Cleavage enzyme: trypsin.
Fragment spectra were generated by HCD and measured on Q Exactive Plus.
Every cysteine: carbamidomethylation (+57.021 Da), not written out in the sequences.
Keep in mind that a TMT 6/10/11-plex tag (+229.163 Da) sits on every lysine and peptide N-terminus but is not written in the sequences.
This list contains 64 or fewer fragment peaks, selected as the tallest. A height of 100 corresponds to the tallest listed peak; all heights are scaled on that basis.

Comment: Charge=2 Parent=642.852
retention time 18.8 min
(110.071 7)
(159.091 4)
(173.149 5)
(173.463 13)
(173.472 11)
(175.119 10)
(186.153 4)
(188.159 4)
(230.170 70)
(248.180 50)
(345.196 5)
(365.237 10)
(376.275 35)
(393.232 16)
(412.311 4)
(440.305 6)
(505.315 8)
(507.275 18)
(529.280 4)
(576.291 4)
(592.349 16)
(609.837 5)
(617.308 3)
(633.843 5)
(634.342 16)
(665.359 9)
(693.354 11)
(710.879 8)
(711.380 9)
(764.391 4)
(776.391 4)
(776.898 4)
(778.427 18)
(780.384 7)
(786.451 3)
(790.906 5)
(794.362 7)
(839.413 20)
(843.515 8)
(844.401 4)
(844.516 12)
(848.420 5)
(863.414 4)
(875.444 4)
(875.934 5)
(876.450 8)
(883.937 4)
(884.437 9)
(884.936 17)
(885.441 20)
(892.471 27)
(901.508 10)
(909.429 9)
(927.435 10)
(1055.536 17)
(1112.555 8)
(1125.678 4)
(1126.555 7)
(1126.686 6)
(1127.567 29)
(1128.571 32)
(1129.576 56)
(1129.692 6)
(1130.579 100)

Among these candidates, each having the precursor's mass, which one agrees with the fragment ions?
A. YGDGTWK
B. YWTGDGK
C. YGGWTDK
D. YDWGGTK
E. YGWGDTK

It is C, YGGWTDK. b and y ions matched to peaks: 4 for A, 4 for B, 8 for C, 4 for D and 6 for E.

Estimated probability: 85%
Identified fragments: 159.09 = imm(W), 230.17 = tag ion, 365.24 = a1, 376.28 = y1, 393.23 = b1, 507.28 = b3, 592.35 = y3, 633.84 = prec-H2O²⁺, 634.34 = prec-NH3²⁺, 665.36 = a4, 693.35 = b4, 776.39 = b5-H2O, 778.43 = y4, 875.44 = y6-NH3, 892.47 = y6, 909.43 = b6